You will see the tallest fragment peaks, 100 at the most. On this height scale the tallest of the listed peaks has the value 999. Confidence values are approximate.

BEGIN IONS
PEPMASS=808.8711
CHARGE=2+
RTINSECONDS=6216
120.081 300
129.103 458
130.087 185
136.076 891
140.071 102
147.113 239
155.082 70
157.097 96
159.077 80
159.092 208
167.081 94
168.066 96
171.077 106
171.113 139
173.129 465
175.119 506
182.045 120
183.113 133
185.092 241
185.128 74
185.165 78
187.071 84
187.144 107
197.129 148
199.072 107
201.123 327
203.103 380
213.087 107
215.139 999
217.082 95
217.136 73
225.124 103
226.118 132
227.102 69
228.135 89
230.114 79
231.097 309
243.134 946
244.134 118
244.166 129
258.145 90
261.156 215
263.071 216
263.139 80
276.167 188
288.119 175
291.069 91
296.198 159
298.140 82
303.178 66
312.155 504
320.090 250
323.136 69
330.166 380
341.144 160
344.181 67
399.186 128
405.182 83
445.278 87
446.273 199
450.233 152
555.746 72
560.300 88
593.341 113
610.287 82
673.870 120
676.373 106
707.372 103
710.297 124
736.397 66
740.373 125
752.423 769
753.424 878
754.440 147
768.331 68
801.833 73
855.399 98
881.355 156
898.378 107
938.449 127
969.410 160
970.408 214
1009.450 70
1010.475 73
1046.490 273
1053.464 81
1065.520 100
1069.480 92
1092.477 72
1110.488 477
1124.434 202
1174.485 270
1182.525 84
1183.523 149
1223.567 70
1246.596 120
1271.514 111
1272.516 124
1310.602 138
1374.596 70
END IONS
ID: IESIGDM[+15.9949]DM[+15.9949]FGLTR
Confidence in the match: 0.99
PTMs: oxidation on M7 and oxidation on M9; Elemental formula: C67H109N17O25S2; Matched intensity: 32%; Bond coverage: 9 of 13; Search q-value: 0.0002; Source protein: P-granule-associated novel protein 1 (pan-1, Q9U3A0); Location: 304-317; Order taken from the database: I1-E2, G5-M7, G11-L12
Fragment matches: {"215.139": "a(2)", "243.134": "b(2)", "175.119": "y(1)", "312.155": "b(3)-H2O", "1110.488": "y(10)-CH4SO", "330.166": "b(3)", "120.081": "imm(F)", "1174.485": "y(10)", "320.090": "int. GDM[+15.9949]", "446.273": "y(4)", "276.167": "y(2)", "1310.602": "y(12)-CH4SO", "740.373": "y(6)", "593.341": "y(5)", "676.373": "y(6)-CH4SO", "225.124": "b(2)-H2O", "855.399": "y(7)", "258.145": "int. SIG", "1053.464": "y(9)-CH4SO", "1223.567": "y(11)-CH4SO", "1374.596": "y(12)"}
Further peaks fit a co-eluting peptide: TEGVDNKPEASTEGGGWFDAINK (3+, m/z 808.05): y(1) 147.113, b(2) 231.097, y(2) 261.156, b(3) 288.119, y(4) 445.278, y(5) 560.300, y(6) 707.372

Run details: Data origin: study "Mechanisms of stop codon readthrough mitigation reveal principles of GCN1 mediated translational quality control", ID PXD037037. Species in the dataset: Caenorhabditis elegans and Homo sapiens. The proteins underwent trypsin digestion. Instrument and fragmentation method: Q Exactive HF, HCD.